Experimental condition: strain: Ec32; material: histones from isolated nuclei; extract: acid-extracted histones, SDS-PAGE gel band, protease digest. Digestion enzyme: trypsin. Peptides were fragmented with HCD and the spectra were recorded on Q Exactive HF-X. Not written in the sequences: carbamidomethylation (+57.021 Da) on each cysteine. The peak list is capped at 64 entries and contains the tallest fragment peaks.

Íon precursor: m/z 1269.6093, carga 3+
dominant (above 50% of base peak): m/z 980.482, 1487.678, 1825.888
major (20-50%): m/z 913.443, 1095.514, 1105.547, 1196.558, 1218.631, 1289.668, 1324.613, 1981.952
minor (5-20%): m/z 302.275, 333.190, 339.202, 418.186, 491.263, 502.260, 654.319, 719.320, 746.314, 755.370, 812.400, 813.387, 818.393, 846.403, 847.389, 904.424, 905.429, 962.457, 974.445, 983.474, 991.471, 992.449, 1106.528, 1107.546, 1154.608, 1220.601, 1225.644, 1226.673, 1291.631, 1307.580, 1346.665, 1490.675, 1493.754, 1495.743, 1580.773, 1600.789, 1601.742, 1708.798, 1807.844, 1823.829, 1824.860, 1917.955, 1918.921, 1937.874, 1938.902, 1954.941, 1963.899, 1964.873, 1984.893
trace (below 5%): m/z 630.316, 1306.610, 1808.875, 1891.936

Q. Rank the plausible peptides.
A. GGM[Oxidation]RPFGVSSILAGFSQDGTPQIYQTDPAGTYSAWK, almost certain

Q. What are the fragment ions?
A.
333.19: y2
339.20: internal-PQI
418.19: b4
491.26: y4
654.32: y5
719.32: b7
755.37: y6
812.40: y7
818.39: b8
846.40: b17-NH3++
904.42: y16-H2O++
905.43: b9
913.44: y16++
962.46: y9-H2O
974.45: b10-H2O
980.48: y9
983.47: y18-H2O++
991.47: b20++
992.45: b10
1095.51: y10
1105.55: b11
1196.56: y11
1218.63: b12
1289.67: b13
1306.61: y12-H2O
1307.58: y12-NH3
1324.61: y12
1346.67: b14
1487.68: y13
1493.75: b15
1580.77: b16
1600.79: y14
1807.84: y16-H2O
1808.88: y16-NH3
1825.89: y16
1963.90: b20-H2O
1981.95: b20

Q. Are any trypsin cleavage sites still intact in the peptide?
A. No missed sites.